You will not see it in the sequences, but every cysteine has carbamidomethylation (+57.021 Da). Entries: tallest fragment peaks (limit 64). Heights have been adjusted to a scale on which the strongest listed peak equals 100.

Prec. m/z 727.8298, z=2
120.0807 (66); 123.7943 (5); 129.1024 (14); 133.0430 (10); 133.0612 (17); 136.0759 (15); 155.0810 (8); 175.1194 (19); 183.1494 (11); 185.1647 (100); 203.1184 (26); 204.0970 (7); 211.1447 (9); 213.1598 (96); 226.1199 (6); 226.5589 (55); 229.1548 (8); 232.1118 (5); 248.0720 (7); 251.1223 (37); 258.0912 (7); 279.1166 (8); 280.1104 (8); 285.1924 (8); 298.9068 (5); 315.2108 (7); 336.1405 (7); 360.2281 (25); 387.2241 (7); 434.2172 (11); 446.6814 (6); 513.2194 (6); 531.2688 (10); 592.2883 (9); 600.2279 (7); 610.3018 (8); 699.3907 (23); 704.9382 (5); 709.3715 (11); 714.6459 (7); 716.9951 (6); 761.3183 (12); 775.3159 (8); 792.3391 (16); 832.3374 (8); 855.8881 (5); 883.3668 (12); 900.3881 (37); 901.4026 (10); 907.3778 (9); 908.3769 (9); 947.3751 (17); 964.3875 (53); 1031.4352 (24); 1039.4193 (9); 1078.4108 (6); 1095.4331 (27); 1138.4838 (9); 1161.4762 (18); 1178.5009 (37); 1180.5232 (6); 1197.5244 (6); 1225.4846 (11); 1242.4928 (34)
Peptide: LVFMGDGRNNM[+15.9949]AN (prob. 99%)
Modifications: oxidation on M11
Backbone bonds with an ion: 7 of 12
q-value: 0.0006
From protein: Ornithine carbamoyltransferase (argF, H9UC34)
Neutral mass: 1453.645 Da
Order not fixed by the main ion series: L1-V2, G7-M11
Peak annotations: 120.0807 -> imm F, 133.0612 -> y1, 185.1647 -> a2, 204.0970 -> y2, 213.1598 -> b2, 251.1223 -> int FM-CO, 279.1166 -> int FM, 336.1405 -> int FMG, 360.2281 -> b3, 775.3159 -> y7-NH3, 792.3391 -> y7, 900.3881 -> y9-CH4SO, 907.3778 -> y8, 908.3769 -> y8 iso1, 947.3751 -> y9-NH3, 964.3875 -> y9, 1031.4352 -> y10-CH4SO, 1078.4108 -> y10-NH3, 1095.4331 -> y10, 1178.5009 -> y11-CH4SO, 1225.4846 -> y11-NH3, 1242.4928 -> y11

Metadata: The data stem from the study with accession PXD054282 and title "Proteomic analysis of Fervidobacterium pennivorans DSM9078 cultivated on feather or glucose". Origin (species): Fervidobacterium pennivorans DSM 9078. The sample: strain: DSM 9078; genome: CP003260. The peptides result from digestion with trypsin. Tandem mass spectra were obtained on Orbitrap Exploris 480.